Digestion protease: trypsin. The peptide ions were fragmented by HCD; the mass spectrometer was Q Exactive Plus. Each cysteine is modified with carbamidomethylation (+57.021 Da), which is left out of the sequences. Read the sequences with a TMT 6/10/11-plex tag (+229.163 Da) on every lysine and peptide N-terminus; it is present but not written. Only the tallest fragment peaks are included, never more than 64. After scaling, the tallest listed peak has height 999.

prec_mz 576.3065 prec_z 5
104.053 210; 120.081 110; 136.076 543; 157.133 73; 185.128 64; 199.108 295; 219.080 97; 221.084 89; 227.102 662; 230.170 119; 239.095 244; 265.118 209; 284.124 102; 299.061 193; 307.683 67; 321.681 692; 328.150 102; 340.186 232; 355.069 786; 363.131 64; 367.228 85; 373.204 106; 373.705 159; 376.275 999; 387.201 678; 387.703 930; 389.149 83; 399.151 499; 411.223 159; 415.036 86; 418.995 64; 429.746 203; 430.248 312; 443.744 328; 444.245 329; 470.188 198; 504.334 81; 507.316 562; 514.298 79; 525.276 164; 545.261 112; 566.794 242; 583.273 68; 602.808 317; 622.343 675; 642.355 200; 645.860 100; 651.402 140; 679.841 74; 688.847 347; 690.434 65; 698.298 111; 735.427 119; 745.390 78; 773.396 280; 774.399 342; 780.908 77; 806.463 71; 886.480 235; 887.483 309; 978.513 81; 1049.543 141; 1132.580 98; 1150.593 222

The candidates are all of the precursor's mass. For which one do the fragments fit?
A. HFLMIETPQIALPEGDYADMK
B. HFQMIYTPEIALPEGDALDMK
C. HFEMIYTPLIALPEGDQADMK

HFQMIYTPEIALPEGDALDMK, listed as B. Matched ions (b and y): 5 for A, 21 for B and 6 for C.

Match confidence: firm, 99%
Peak identities:
- 376.275: y1
- 507.316: y2
- 622.343: y3
- 735.427: y4
- 806.463: y5
- 978.513: y7
- 602.808: y9(2+)
- 367.228: b1
- 514.298: b2
- 642.355: b3
- 321.681: b3(2+)
- 773.396: b4
- 387.201: b4(2+)
- 886.480: b5
- 443.744: b5(2+)
- 1049.543: b6
- 525.276: b6(2+)
- 1150.593: b7
- 688.847: b9(2+)
- 745.390: b10(2+)
- 780.908: b11(2+)
- 1132.580: b7-H2O
- 566.794: b7-H2O(2+)
- 679.841: b9-H2O(2+)
- 157.133: int(IA-CO)
- 185.128: int(IA)
- 199.108: int(TP)
- 227.102: int(PE)
- 265.118: int(YT)
- 284.124: int(PEG)
- 328.150: int(TPE)
- 340.186: int(PEI)
- 399.151: int(PEGD)
- 411.223: int(PEIA)
- 470.188: int(PEGDA)
- 583.273: int(PEGDAL)
- 104.053: Imm-M
- 120.081: Imm-F
- 136.076: Imm-Y
- 230.170: tag ion
- 444.245: b5(2+)+i